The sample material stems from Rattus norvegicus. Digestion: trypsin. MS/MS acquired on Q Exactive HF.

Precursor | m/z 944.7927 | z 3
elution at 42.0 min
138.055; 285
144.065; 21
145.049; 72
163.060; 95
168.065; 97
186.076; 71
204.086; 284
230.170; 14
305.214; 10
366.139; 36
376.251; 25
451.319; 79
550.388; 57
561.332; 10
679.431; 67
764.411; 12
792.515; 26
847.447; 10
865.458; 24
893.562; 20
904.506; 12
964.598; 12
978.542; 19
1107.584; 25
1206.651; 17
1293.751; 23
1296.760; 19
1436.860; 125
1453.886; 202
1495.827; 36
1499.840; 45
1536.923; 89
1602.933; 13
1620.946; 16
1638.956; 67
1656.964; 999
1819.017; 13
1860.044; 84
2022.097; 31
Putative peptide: (+304.21)-AN(+1378.48)ATIEVK(+304.21) 90%
Share of listed intensity explained: 77% | Backbone bonds with an ion: 7 of 7 | Organism: Rattus norvegicus | Neutral mass: 2831.356 Da
Peak annotations: 138.055 = HexNAc fragment | 144.065 = HexNAc fragment | 168.065 = HexNAc-2H2O | 186.076 = HexNAc-H2O | 204.086 = HexNAc | 305.214 = whole tag | 366.139 = HexHexNAc | 376.251 = b1 | 451.319 = y1 | 550.388 = y2 | 561.332 = b3 | 679.431 = y3 | 792.515 = y4 | 893.562 = y5 | 904.506 = b6 | 964.598 = y6 | 1453.886 = Y0 | 1656.964 = Y1 | 1860.044 = Y2 | 2022.097 = Y3